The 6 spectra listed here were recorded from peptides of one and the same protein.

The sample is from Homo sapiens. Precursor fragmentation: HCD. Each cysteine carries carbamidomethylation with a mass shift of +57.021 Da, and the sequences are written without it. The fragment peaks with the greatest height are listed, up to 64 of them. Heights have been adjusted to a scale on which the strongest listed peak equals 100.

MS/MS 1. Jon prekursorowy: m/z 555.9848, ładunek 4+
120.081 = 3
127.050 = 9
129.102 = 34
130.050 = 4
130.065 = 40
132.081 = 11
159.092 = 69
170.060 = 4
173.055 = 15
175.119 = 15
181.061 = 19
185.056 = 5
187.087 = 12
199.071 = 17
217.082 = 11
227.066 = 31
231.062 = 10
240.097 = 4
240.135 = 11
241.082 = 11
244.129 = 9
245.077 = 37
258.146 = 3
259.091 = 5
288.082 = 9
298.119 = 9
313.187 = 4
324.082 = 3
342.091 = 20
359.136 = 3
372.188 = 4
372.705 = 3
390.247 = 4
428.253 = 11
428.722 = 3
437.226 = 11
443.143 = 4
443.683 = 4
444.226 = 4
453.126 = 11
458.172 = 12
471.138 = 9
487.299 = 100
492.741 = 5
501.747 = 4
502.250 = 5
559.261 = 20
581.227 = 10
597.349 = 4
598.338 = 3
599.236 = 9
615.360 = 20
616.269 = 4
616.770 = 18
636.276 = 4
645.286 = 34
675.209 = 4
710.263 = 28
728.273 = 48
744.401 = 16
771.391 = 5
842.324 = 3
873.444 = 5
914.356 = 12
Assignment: EDDEKEWGDDEEEQPSKR (very high)
Explained peaks: 487.299 = y4, 159.092 = imm W, 728.273 = b6-H2O, 245.077 = b2, 645.286 = y11++, 227.066 = b2-H2O, 342.091 = b3-H2O, 559.261 = y9++, 615.360 = y5, 616.770 = y10++, 744.401 = y6, 175.119 = y1, 173.055 = int GD, 458.172 = b7-NH3++, 914.356 = b7-H2O, 217.082 = a2, 241.082 = int EE-H2O, 437.226 = y7++, 240.135 = int EK-H2O, 231.062 = int DD, 471.138 = b4-H2O, 599.236 = b5-H2O, 288.082 = int GDD, 873.444 = y7, 492.741 = y8-H2O++, 502.250 = y8++ 13C, 259.091 = int EE, 636.276 = y11-H2O++, 444.226 = int KEW, 597.349 = y5-H2O, 501.747 = y8++, 390.247 = y3, 313.187 = int PSK, 359.136 = int WGD, 372.705 = y6++, 258.146 = int EK, 598.338 = y5-NH3

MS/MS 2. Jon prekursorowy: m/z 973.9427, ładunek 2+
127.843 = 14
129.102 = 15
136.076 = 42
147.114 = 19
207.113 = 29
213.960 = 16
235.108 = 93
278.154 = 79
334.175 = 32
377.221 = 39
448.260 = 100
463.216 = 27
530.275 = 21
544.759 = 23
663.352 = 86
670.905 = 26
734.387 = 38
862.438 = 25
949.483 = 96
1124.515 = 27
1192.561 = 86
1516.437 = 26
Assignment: AYVEYENESQASQAVMK (very high)
Explained peaks: 448.260 = y4, 949.483 = y9, 235.108 = b2, 663.352 = y6, 1192.561 = y11, 278.154 = y2, 136.076 = imm Y, 377.221 = y3, 734.387 = y7, 334.175 = b3, 207.113 = a2, 463.216 = b4, 862.438 = y8, 147.114 = y1, 129.102 = y1-H2O

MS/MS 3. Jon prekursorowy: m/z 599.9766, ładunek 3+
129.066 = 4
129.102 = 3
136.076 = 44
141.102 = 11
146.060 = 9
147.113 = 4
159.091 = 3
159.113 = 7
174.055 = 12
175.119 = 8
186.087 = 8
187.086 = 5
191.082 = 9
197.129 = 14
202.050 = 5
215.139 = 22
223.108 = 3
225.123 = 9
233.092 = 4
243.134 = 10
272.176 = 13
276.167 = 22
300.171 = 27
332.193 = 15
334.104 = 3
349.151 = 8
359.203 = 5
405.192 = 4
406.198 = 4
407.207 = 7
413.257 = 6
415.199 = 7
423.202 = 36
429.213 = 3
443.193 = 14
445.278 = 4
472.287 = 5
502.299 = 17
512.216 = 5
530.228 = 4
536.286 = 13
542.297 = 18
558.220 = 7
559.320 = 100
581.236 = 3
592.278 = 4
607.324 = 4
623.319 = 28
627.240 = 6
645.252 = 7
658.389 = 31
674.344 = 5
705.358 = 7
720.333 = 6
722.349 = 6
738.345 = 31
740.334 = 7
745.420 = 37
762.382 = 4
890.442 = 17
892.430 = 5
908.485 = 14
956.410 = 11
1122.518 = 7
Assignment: IWLEYGQYSVGGIGQK (very high)
Explained peaks: 559.320 = y6, 136.076 = imm Y, 745.420 = y8, 658.389 = y7, 300.171 = b2, 215.139 = int LE-CO, 542.297 = b4, 502.299 = y5, 890.442 = b7, 332.193 = y3, 908.485 = y9, 272.176 = a2, 243.134 = int LE, 225.123 = int LE-H2O, 186.087 = int GQ, 349.151 = int YGQ, 705.358 = b5, 1122.518 = b9-H2O, 413.257 = b3, 512.216 = int YGQY, 762.382 = b6, 406.198 = int LEY, 592.278 = int WLEY, 445.278 = y4, 147.113 = y1, 429.213 = int WLE, 129.102 = y1-H2O, 159.091 = imm W

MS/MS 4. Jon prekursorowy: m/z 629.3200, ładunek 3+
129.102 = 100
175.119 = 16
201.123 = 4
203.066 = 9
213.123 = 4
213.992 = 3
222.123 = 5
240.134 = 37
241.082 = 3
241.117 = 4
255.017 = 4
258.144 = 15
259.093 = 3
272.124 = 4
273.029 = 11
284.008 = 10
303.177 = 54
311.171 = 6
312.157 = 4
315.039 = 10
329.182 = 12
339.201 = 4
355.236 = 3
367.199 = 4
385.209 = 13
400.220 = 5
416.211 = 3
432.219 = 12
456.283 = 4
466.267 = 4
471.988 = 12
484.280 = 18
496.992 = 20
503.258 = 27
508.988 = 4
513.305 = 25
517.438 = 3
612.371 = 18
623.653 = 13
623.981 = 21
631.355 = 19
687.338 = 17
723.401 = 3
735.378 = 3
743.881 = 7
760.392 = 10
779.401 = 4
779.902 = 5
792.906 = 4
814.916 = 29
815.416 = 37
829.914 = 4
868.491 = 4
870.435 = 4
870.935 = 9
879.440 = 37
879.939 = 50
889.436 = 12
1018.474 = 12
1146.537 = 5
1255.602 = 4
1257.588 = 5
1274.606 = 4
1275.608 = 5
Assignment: KEAALVQQEEEKAEQR (high)
Explained peaks: 303.177 = y2, 879.939 = y15++ 13C, 815.416 = y14++ 13C, 879.440 = y15++, 240.134 = b2-H2O, 814.916 = y14++, 503.258 = y4, 513.305 = b5, 631.355 = y5, 612.371 = b6, 687.338 = y11++, 175.119 = y1, 258.144 = b2, 385.209 = int EAAL, 623.653 = prec-NH3+++, 889.436 = y7, 329.182 = b3, 432.219 = y3, 1018.474 = y8, 760.392 = y6, 870.935 = y15-NH3++, 743.881 = y12++, 311.171 = b3-H2O, 1146.537 = y9, 400.220 = b4, 1275.608 = y10 13C, 1257.588 = y10-NH3, 779.902 = y13++ 13C, 1274.606 = y10, 779.401 = y13++, 272.124 = int EAA, 870.435 = y15-H2O++, 241.117 = b2-NH3, 868.491 = b8, 312.157 = b3-NH3, 1255.602 = b11, 723.401 = b7-NH3, 355.236 = int AALV, 259.093 = int EE, 241.082 = int EE-H2O

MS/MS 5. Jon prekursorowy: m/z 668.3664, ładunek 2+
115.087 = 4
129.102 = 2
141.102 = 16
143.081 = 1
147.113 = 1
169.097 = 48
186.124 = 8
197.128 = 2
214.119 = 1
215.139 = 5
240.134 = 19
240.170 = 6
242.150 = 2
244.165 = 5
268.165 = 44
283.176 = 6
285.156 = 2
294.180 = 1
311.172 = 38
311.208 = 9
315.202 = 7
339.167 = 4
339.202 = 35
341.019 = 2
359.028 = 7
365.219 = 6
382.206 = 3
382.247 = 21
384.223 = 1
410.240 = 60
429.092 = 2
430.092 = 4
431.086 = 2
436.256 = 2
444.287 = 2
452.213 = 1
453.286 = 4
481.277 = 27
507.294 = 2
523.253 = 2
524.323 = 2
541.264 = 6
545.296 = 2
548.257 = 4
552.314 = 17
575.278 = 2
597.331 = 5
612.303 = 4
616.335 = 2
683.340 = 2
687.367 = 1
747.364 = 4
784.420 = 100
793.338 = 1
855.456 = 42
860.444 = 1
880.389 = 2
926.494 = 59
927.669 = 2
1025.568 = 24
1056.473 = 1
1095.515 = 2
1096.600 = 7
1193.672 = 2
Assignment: AAPAVAAPAATEAPK (very high)
Explained peaks: 784.420 = y8, 410.240 = b5, 926.494 = y10, 169.097 = int AP, 268.165 = int PAV, 855.456 = y9, 311.172 = b4, 339.202 = int APAV, 481.277 = b6, 1025.568 = y11, 382.247 = a5, 240.134 = b3, 552.314 = b7, 141.102 = int AP-CO, 1096.600 = y12, 315.202 = y3, 541.264 = int PAATEA, 283.176 = a4, 244.165 = y2, 597.331 = y13++, 115.087 = a2, 524.323 = a7, 242.150 = int AVA, 129.102 = y1-H2O, 616.335 = y6, 507.294 = int PAVAAP, 545.296 = y5, 147.113 = y1, 143.081 = b2, 687.367 = y7

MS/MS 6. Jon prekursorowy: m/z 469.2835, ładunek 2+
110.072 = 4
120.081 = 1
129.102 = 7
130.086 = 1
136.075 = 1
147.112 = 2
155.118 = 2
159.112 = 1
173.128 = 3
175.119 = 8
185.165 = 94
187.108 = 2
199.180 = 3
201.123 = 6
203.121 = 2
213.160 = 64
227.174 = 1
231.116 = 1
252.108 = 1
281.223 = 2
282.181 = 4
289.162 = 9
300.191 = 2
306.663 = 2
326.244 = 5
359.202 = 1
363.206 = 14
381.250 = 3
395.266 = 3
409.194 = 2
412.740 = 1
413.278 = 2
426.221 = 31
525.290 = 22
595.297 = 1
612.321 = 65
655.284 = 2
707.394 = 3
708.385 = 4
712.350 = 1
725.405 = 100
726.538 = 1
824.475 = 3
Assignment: LVLSVHNR (very high)
Explained peaks: 725.405 = y6, 185.165 = a2, 612.321 = y5, 213.160 = b2, 426.221 = y3, 525.290 = y4, 363.206 = y6++, 289.162 = y2, 175.119 = y1, 201.123 = int LS, 326.244 = b3, 110.072 = imm H, 708.385 = y6-NH3, 282.181 = int VLS-H2O, 395.266 = b4-H2O, 824.475 = y7, 707.394 = y6-H2O, 173.128 = int LS-CO, 306.663 = y5++, 300.191 = int VLS, 413.278 = b4, 409.194 = y3-NH3, 187.108 = int SV, 595.297 = y5-NH3, 159.112 = int SV-CO, 252.108 = int HN, 412.740 = y7++

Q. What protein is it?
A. Spliceosome associated factor 3, U4/U6 recycling protein (SART3, Q15020).

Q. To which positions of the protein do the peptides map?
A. IWLEYGQYSVGGIGQK (185-200), LVLSVHNR (363-370), KEAALVQQEEEKAEQR (586-601), EDDEKEWGDDEEEQPSKR (627-644), AYVEYENESQASQAVMK (844-860), AAPAVAAPAATEAPK (936-950).

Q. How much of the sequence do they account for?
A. 90 of 963 residues, which is 9%.